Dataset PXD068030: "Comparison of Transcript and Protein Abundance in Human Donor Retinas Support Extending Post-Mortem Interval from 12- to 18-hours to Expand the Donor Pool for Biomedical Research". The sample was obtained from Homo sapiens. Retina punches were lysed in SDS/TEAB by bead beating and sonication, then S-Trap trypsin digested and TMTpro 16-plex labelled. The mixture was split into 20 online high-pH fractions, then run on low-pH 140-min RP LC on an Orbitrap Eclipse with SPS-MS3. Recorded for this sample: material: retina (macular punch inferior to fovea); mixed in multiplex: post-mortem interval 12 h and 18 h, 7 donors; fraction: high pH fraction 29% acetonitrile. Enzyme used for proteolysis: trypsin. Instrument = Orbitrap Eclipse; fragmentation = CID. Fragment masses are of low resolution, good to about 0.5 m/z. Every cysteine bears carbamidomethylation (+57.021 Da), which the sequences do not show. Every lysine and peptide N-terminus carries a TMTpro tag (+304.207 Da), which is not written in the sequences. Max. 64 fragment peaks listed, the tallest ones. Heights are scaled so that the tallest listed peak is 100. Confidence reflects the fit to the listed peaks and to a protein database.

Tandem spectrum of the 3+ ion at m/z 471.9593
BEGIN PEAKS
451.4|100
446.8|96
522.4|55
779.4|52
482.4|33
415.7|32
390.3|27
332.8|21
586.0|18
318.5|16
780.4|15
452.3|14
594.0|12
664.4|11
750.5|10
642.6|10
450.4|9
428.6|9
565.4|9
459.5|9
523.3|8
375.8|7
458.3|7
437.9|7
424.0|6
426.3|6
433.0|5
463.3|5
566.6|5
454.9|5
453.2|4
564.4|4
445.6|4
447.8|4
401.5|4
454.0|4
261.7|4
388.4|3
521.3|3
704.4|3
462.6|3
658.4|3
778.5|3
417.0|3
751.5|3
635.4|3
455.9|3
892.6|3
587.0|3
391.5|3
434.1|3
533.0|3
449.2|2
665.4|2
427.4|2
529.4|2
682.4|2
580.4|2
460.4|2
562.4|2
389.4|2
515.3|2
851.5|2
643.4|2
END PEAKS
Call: M(ox)LVDLAK
Match probability: 0.99
Formula: C51[13C]14H114N10[15N]4O17S | Monoisotopic mass: 1412.8558 Da | Bond coverage: 5 of 6 | Source protein: Glucose-6-phosphate isomerase (GPI, P06744) | Protein positions: 67-73 | Taxon: Homo sapiens | Measured neutral mass: 1412.856 Da | Stretches of unproven order: M1-L2
Assignments: y1 at 451.4 | b5++ at 446.8 | y2 at 522.4 | b4 at 779.4 | b4++ at 390.3 | b3++ at 332.8 | y3++ at 318.5 | b4 iso1 at 780.4 | b3 at 664.4 | y4 at 750.5 | b2 at 565.4 | y2 iso1 at 523.3 | y4++ at 375.8 | y4 iso1 at 751.5 | y3 at 635.4 | b5 at 892.6 | b3 iso1 at 665.4